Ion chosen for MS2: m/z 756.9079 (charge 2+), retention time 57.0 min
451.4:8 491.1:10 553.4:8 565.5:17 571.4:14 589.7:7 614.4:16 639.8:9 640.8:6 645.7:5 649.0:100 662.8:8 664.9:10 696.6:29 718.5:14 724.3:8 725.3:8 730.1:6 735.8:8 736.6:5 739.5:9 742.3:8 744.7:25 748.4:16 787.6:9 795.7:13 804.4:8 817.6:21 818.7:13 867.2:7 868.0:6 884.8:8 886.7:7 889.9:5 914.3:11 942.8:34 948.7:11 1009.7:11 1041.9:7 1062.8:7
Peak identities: 451.4 y1 +K[TMTpro], 565.5 y2 +N, 696.6 y3 +M, 795.7 y4 +V, 942.8 y5 +F, 1041.9 y6 +V, 649.0 y9^2+ +PGT, 571.4 b6, 718.5 b7 +F, 817.6 b8 +V, 948.7 b9 +M, 1062.8 b10 +N, 553.4 b6-H2O, 748.4 parent-H2O^2+, 818.7 b8 isotope
Match: TDPGTVFVMNK[TMTpro]
Reliability: 99%
Elemental formula: C61[13C]7H110N14[15N]2O20S; Calculated mass: 1511.7979 Da; Matched intensity: 59%; Protein: Large ribosomal subunit protein mL39 (MRPL39, Q9NYK5); Residues: 73-83; Residues whose order the peaks leave open: T1-D2, P3-T5

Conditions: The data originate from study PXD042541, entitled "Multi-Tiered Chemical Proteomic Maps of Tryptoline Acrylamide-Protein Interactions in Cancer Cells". This sample is of Homo sapiens origin. The study maps protein targets of stereochemically defined, alkyne-tagged tryptoline acrylamide electrophiles (stereoprobes) in human cancer cells. It combines protein-directed and cysteine-directed activity-based protein profiling of compound-treated cells. Each run appears to combine several compound treatments in one multiplexed sample. Recorded for this sample: strain: Ramos; material: cells. Proteolysis was carried out with trypsin. MS/MS fragmentation: CID. MS2 resolution: low (0.5 m/z tolerance).